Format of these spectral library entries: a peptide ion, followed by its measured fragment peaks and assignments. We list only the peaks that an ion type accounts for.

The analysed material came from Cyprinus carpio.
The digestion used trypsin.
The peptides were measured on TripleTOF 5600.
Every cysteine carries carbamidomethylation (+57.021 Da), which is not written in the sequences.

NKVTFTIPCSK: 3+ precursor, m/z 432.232
(804.454 : 2) <b7>
(787.421 : 2) <b7-NH3>
(705.362 : 9) <y6>
(691.379 : 25) <b6>
(673.361 : 20) <b6-H2O>
(604.314 : 6) <y5>
(590.331 : 9) <b5>
(491.230 : 100) <y4>
(473.209 : 6) <y4-H2O>
(443.266 : 10) <b4>
(425.251 : 5) <b4-H2O>
(394.175 : 16) <y3>
(345.123 : 5) <PCS internal>
(342.216 : 5) <b3>
(246.119 : 10) <y4++>
(243.142 : 5) <b2>
(234.143 : 10) <y2>
(147.112 : 3) <y1>
(129.104 : 6) <y1-H2O>
(120.083 : 17) <F immonium>
ID confidence: confident, 99%

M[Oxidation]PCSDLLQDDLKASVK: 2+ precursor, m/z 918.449
(1688.870 : 19) <y15>
(1591.769 : 41) <y14>
(1431.794 : 100) <y13>
(1344.718 : 58) <y12>
(1229.728 : 58) <y11>
(1116.640 : 39) <y10>
(986.506 : 39) <y9-NH3>
(909.445 : 77) <precursor-H2O++>
(844.920 : 39) <y15++>
(833.337 : 39) <b7>
(796.406 : 39) <y14++>
(786.848 : 60) <b14-H2O++>
(404.247 : 58) <y4>
(386.233 : 39) <y4-H2O>
(363.097 : 39) <CSD internal>
(333.210 : 60) <y3>
(246.178 : 60) <y2>
ID confidence: confident, 99%

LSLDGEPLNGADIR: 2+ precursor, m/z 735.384
(1269.639 : 6) <y12>
(1251.627 : 1) <y12-H2O>
(1156.559 : 23) <y11>
(1041.527 : 22) <y10>
(984.512 : 4) <y9>
(921.476 : 1) <b9-H2O>
(855.468 : 100) <y8>
(838.443 : 4) <y8-NH3>
(758.412 : 4) <y7>
(628.298 : 3) <y6-NH3>
(597.285 : 4) <b6-H2O>
(568.271 : 5) <PLNGAD internal>
(531.288 : 7) <y5>
(415.185 : 2) <LDGE internal>
(316.151 : 3) <SLD internal>
(296.198 : 3) <b3-H2O>
(288.203 : 23) <y2>
(229.120 : 3) <LD internal>
(175.120 : 2) <y1>
(173.132 : 3) <a2>
(102.054 : 1) <E immonium>
ID confidence: confident, 99%

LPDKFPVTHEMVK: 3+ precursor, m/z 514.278
(1540.821 : 45) <precursor>
(1087.561 : 33) <y9>
(940.480 : 100) <y8>
(922.469 : 19) <y8-H2O>
(744.371 : 53) <y6>
(714.377 : 60) <y12++>
(695.322 : 39) <PVTHEM internal>
(665.845 : 19) <y11++>
(643.318 : 27) <y5>
(608.341 : 19) <y10++>
(488.257 : 47) <y4-H2O>
(476.581 : 80) <y12+++>
(368.160 : 19) <THE internal>
(341.188 : 33) <b6-NH3++>
(246.183 : 26) <y2>
(130.089 : 33) <y1-NH3>
(120.079 : 20) <F immonium>
ID confidence: confident, 99%